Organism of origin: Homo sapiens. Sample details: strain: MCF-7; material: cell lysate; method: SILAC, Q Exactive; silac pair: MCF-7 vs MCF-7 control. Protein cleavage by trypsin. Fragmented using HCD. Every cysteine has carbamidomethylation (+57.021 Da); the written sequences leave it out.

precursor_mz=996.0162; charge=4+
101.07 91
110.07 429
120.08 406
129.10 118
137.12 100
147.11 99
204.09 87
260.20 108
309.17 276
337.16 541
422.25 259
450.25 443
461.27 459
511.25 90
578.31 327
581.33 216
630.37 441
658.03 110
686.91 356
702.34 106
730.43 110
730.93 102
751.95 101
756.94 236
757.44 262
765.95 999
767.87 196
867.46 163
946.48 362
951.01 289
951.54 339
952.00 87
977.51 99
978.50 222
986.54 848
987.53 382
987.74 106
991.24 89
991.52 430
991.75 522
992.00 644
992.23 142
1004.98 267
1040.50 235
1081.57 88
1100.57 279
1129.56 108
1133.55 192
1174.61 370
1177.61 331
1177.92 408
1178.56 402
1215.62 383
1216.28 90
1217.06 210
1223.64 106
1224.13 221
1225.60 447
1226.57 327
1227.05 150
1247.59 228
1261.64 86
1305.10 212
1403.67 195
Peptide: AGAHLQGGAKRVIISAPSADAPMFVMGVNHEKYDNSLK with an M+1 precursor
How sure: high, 90%
PTMs: none; Calculated monoisotopic mass: 3979.0197 Da; Matched intensity: 64%; Bonds covered: 19 of 37; Protein: Glyceraldehyde-3-phosphate dehydrogenase (GAPDH, P04406); Position in protein: 108-145; Taxon: Homo sapiens; Residues the ladder does not order: A1-H4, G7-R11, V12-I13, P17-D20, P22-M23, F24-V25, G27-V28, H30-E31, K32-D34, N35-S36
Marked peaks:
a2: 101.07
imm(H): 110.07
imm(F): 120.08
y1-18: 129.10
y1: 147.11
y2: 260.20
b7-18^2: 309.17
b4: 337.16
a5: 422.25
b5: 450.25
y4: 461.27
b6: 578.31
b13^2: 630.37
b21^3: 658.03
b14^2: 686.91
y12^2: 702.34
b15^2: 730.43
b16-18^2: 756.94
b16-17^2: 757.44
b16^2: 765.95
y13^2: 767.87
y7: 867.46
b20^2: 951.01
y27^3: 978.50
b21^2: 986.54
precursor-18^4: 991.24
precursor-17^4: 991.52
y17^2: 1004.98
y18^2: 1040.50
b23^2: 1100.57
y9: 1133.55
y33^3: 1177.61
y22-17^2: 1217.06
b25^2: 1223.64
y22^2: 1225.60
y10: 1247.59
y12: 1403.67